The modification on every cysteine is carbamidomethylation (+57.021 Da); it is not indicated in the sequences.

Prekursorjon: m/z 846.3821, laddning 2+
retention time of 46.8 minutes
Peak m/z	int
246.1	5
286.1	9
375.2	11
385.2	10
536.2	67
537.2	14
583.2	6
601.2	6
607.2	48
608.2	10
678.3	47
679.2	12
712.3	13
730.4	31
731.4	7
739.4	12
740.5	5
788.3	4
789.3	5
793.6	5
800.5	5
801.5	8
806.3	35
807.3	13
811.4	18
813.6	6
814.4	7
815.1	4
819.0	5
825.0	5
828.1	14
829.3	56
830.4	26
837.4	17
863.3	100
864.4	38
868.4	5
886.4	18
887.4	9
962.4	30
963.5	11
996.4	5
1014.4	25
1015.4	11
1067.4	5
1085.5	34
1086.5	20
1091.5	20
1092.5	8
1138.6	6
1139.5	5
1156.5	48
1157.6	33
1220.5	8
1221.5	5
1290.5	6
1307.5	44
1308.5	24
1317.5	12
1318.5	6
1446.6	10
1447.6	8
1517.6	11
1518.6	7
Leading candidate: none found
Observed mass: 1690.750 Da

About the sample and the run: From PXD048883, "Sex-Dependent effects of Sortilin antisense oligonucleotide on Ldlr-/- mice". organism=Mus musculus. Sample details: material: aortic arch; genotype: Ldlr knockout; medium: high-fat diet; time: 15 weeks of treatment; treatment: control antisense oligonucleotide (ASO-CT). Cleaved with trypsin. Data were collected with CID fragmentation on Orbitrap Fusion Lumos. Expect fragment mass errors of up to 0.5 m/z.